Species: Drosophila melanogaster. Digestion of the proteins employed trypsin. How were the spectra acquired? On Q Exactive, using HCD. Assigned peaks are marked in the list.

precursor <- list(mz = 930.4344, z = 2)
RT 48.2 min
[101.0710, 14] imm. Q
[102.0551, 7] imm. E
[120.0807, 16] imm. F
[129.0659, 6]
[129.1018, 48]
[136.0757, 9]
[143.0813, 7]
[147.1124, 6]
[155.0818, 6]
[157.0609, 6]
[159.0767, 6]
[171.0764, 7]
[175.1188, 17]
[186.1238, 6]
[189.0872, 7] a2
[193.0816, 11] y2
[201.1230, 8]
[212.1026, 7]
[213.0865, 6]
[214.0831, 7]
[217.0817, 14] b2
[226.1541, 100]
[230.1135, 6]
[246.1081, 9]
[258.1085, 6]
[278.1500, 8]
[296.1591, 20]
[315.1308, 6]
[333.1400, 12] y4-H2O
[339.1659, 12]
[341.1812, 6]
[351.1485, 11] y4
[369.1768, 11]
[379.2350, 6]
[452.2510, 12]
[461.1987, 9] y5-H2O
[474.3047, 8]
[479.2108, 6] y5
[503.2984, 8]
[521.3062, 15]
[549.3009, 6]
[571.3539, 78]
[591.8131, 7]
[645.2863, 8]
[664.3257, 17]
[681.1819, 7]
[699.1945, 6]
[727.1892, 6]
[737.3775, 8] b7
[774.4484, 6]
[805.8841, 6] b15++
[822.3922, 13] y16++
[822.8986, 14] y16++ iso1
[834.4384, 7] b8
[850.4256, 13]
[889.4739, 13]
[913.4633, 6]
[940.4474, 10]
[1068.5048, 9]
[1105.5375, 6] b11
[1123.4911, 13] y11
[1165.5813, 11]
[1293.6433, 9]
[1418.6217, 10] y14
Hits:
1. TDPKPPTPGVDFEQTGSS | 99%
Mods: none
Calculated monoisotopic mass: 1858.8585 Da
Precursor error: -2.3 ppm
Intensity explained: 24%
Backbone bonds with an ion: 9 of 17
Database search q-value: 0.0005
Neutral mass: 1858.854 Da
Order taken from the database: T1-D2, P3-K4, P5-T7, G9-D11, F12-E13